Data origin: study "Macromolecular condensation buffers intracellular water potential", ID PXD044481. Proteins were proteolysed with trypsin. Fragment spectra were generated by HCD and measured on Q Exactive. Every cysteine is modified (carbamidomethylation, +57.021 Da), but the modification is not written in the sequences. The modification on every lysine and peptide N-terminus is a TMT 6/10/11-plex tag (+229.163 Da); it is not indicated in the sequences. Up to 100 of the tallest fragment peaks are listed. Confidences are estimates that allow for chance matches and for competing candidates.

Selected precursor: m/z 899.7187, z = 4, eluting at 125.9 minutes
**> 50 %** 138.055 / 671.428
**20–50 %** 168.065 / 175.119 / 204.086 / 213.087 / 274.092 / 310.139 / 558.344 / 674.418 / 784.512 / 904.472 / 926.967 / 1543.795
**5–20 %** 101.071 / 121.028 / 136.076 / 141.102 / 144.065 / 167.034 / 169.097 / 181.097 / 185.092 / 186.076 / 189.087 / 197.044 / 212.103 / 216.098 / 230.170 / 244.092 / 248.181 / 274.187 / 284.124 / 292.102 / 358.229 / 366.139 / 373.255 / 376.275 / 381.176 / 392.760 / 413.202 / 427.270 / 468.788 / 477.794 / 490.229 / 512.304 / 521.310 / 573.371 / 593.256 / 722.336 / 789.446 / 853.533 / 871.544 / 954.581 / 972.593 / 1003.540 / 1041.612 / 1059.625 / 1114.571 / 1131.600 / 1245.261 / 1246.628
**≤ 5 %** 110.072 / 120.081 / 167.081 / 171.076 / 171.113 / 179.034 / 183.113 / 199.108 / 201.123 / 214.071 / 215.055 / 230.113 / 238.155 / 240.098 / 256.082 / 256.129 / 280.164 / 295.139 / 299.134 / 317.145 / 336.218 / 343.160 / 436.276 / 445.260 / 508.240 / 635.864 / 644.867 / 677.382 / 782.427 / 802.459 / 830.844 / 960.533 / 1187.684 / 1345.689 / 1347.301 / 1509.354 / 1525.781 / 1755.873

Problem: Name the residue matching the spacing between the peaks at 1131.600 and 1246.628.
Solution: The step is 115.028; aspartate (D) has residue mass 115.027 and matches it.

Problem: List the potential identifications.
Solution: QSLILSTSQTTAPDAPPDPTVDQVDDTSIVVR
Posterior probability: 99%

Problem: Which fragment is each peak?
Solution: imm Q at 101.071 | y(1) at 175.119 | intact tag at 230.170 | y(2) at 274.187 | internal-APD at 284.124 | internal-TSQ-H2O at 299.134 | internal-PPD at 310.139 | internal-TSQ at 317.145 | internal-VDQ at 343.160 | b(1) at 358.229 | y(3) at 373.255 | internal-PDAP at 381.176 | internal-DPTV at 413.202 | b(2) at 445.260 | internal-PPDPT at 508.240 | b(3) at 558.344 | y(5) at 573.371 | internal-PDAPPD at 593.256 | b(4) at 671.428 | y(6) at 674.418 | b(5) at 784.512 | y(7) at 789.446 | b(6)-H2O at 853.533 | b(6) at 871.544 | y(8) at 904.472 | y(17)(2+) at 926.967 | b(7)-H2O at 954.581 | b(7) at 972.593 | y(9) at 1003.540 | b(8)-H2O at 1041.612 | b(8) at 1059.625 | y(10)-NH3 at 1114.571 | y(10) at 1131.600 | b(9) at 1187.684 | y(11) at 1246.628 | y(12) at 1345.689 | y(14)-H2O at 1525.781 | y(14) at 1543.795 | y(16) at 1755.873

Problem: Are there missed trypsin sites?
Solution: It has none.

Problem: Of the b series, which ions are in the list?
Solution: b1, b2, b3, b4, b5, b6, b7, b8 and b9.